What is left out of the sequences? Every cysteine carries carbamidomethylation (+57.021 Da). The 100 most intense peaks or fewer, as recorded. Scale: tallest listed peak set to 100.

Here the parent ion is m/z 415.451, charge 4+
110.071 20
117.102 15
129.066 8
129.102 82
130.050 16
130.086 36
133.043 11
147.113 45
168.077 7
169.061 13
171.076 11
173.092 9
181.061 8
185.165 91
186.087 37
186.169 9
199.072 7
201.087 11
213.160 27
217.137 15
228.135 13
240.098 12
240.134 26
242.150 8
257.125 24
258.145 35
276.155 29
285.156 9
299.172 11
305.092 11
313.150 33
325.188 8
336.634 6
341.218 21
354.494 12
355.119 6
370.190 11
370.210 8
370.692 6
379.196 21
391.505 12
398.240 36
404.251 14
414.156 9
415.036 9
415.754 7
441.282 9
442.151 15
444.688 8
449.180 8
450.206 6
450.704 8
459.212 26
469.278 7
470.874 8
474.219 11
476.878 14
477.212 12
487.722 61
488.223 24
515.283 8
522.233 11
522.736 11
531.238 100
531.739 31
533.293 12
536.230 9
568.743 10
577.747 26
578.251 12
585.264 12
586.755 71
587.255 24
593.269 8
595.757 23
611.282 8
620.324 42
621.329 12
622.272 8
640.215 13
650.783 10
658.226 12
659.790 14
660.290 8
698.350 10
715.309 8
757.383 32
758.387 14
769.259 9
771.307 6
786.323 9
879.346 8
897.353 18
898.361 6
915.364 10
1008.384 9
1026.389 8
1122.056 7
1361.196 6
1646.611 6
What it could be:
1. LVQGAESGCHSEKEK: very high, 99%
Mods: only the fixed ones
Formula: C67H111N21O26S
Calculated mass: 1657.7730 Da
Protein: Protein HID1 (HID1, Q8IV36)
Protein positions: 77-91
Assigned peaks: 110.071 imm. H, 129.066 internal GA, 129.102 y1-H2O, 130.086 y1-NH3, 133.043 imm. C(cam), 147.113 y1, 173.092 internal AE-CO, 185.165 a2, 186.087 internal QG, 186.169 a2 iso1, 201.087 internal AE, 213.160 b2, 228.135 internal VQ, 257.125 internal QGA, 258.145 y2-H2O, 276.155 y2, 285.156 internal VQG, 305.092 internal SGC, 341.218 b3, 354.494 y9 3+, 355.119 internal GCH, 370.190 y6-H2O 2+, 370.692 y6-H2O 2+ iso1, 379.196 y6 2+, 398.240 b4, 404.251 y3, 441.282 a5, 442.151 internal SGCH, 450.206 y7-H2O 2+, 459.212 y7 2+, 469.278 b5, 474.219 internal SEKE, 487.722 y8 2+, 488.223 y8 2+ iso1, 515.283 y4-H2O, 522.233 y9-H2O 2+, 522.736 y9-H2O 2+ iso1, 531.238 y9 2+, 531.739 y9 2+ iso1, 533.293 y4, 586.755 y10-H2O 2+, 587.255 y10-H2O 2+ iso1, 595.757 y10 2+, 620.324 y5, 621.329 y5 iso1, 622.272 y11-H2O 2+, 650.783 y12-H2O 2+, 659.790 y12 2+, 660.290 y12 2+ iso1, 715.309 y13-NH3 2+, 757.383 y6, 758.387 y6 iso1

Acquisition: The sample is from Homo sapiens. Experimental condition: clinical group: histologically normal; time: adult; material: pancreas; extract: basic reversed-phase peptide fractionation; method: basic reversed-phase fractionation, LTQ Orbitrap Elite; fraction: 18. The protein sample was treated with trypsin for digestion. Fragmentation method: HCD.